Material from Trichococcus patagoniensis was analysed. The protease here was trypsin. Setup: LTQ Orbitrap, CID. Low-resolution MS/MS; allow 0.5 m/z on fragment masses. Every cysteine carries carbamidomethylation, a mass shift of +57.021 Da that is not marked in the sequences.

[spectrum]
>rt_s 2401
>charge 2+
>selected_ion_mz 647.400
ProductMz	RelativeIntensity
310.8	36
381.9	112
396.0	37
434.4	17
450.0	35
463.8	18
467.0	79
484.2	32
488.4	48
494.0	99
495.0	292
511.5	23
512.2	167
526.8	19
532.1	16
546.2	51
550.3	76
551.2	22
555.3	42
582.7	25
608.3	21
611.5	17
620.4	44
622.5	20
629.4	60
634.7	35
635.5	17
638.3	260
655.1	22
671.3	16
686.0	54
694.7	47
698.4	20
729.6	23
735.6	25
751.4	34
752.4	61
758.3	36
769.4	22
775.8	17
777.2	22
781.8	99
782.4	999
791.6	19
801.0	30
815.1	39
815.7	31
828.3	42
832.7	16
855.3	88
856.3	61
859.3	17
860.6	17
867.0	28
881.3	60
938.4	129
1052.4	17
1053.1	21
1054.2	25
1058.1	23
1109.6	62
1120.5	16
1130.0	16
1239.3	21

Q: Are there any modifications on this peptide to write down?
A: The answer is no.

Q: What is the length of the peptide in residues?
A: Length: 14 residues.

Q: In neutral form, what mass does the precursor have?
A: 1292.785 Da, obtained as 2 × (m/z − 1.00728).

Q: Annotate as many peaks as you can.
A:
782.4,y8
938.4,y10 +GV
1109.6,y12 +GN
512.2,b6
396.0,b5-NH3
494.0,b6-H2O
495.0,b6-NH3
484.2,a6
751.4,a9
638.3,prec-H2O++

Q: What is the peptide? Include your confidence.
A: ALGNGVPIGALLAK
Confidence: very high, 99%
Could also be: none in contention

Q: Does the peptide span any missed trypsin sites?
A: No missed cleavages.

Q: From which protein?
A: Acetylornithine aminotransferase (argD, A0A2T5IIL7), residues 253 to 266.